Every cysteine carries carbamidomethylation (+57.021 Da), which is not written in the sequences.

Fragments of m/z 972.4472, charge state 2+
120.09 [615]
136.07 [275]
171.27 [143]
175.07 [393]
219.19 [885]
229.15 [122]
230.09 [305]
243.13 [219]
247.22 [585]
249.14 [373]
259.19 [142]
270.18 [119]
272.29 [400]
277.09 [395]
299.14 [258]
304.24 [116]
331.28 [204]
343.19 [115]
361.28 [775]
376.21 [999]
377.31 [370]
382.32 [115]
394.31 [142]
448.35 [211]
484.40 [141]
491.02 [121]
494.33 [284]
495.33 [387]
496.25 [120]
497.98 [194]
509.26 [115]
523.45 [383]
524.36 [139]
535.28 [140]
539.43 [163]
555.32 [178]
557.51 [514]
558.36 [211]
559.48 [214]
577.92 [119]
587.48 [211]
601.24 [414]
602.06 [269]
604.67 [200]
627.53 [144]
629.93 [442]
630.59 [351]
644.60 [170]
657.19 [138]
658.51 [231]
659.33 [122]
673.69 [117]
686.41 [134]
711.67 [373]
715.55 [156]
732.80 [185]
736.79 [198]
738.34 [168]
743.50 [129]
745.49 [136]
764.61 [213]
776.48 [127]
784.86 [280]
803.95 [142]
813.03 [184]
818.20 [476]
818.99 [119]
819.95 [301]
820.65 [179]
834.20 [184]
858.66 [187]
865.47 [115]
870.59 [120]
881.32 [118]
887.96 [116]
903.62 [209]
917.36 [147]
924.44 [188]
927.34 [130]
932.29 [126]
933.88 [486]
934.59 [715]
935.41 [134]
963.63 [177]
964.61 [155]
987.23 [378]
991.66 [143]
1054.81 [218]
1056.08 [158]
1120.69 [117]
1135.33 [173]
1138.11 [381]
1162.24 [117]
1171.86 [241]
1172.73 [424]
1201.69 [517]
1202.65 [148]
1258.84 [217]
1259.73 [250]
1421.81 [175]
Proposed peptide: FVEFYGPGLDDM[Oxidation]PVADR, 0.99
Chemical formula: C88H126N20O28S | Calculated mass: 1942.8771 Da | Precursor error: +1.4 ppm | Bonds covered: 9 of 16 | Measured neutral mass: 1942.880 Da
Peaks accounted for: 175.07 y1+; 361.28 y3+; 557.51 y5+; 934.59 y8+; 1201.69 y11+; 601.24 y11++; 1258.84 y12+; 629.93 y12++; 1421.81 y13+; 711.67 y13++; 247.22 b2+; 376.21 b3+; 523.45 b4+; 686.41 b5+; 743.50 b6+; 343.19 y3-H2O+; 539.43 y5-H2O+; 229.15 b2-H2O+; 219.19 a2+; 495.33 a4+; 658.51 a5+; 715.55 a6+; 963.63 prec-H2O++; 136.07 imm Y; 524.36 b4+ isotope; 558.36 y5+ isotope; 935.41 y8+ isotope; 1202.65 y11+ isotope

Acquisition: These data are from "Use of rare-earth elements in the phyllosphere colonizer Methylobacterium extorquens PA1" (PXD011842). Sample organism: Methylorubrum extorquens PA1. Conditions of this sample: strain: PA1; material: bacterial cells. The protease here was trypsin. Peptides were fragmented with HCD and the spectra were recorded on Orbitrap Fusion. Fragment m/z values are accurate only to about 0.5.